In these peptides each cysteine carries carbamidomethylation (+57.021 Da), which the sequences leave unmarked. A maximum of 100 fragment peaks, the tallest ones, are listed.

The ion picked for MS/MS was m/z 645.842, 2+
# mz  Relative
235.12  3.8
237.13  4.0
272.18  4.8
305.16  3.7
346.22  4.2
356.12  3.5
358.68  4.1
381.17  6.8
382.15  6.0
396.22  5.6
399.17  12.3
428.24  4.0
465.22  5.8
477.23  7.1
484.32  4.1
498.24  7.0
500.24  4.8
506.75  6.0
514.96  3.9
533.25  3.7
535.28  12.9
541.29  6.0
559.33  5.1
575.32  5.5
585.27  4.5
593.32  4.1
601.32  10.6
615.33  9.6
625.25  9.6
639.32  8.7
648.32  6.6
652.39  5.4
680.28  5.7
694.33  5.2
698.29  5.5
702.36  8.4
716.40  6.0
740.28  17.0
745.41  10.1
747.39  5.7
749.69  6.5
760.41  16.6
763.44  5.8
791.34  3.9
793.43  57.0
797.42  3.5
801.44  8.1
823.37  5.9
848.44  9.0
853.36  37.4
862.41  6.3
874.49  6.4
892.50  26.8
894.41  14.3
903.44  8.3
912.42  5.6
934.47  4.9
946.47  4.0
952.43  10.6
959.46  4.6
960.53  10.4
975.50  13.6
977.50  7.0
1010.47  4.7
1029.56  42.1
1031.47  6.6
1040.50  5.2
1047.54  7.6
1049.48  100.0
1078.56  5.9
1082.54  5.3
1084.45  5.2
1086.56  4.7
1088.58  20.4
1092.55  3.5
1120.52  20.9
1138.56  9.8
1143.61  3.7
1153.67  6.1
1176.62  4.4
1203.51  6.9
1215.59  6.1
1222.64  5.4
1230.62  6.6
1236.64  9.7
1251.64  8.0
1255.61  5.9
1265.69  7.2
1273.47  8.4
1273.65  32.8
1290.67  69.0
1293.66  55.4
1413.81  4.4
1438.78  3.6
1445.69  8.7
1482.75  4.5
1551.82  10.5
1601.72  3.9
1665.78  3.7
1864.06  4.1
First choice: FNHVSFWVVR [0.99]
Elemental formula: C63H87N17O13
Calculated mass: 1289.6669 Da
From protein: Ras-specific guanine nucleotide-releasing factor RalGPS2 (Ralgps2, Q9ERD6)
Protein positions: 97-106
Organism: Mus musculus
Neutral mass: 1289.669 Da
Residues the ladder does not order: W7-R10
Fragment annotation:
* 381.17 = b3-H2O
* 382.15 = b3-NH3
* 399.17 = b3
* 498.24 = b4
* 500.24 = b8-H2O^2
* 559.33 = y4
* 585.27 = b5
* 793.43 = y6
* 874.49 = y7-H2O
* 892.50 = y7
* 1029.56 = y8
* 1143.61 = y9
* 1290.67 = precursor

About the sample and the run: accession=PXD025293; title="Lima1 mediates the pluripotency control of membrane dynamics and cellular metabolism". Material from Mus musculus was analysed. Conditions of this sample: treatment: proximity-dependent biotinylation of Lima1 interactors; extract: anti-biotin antibody enrichment of biotinylated peptides. enzyme=trypsin. Measurements were performed with timsTOF Pro as the instrument. Note that fragments of known charge are reported as if singly charged.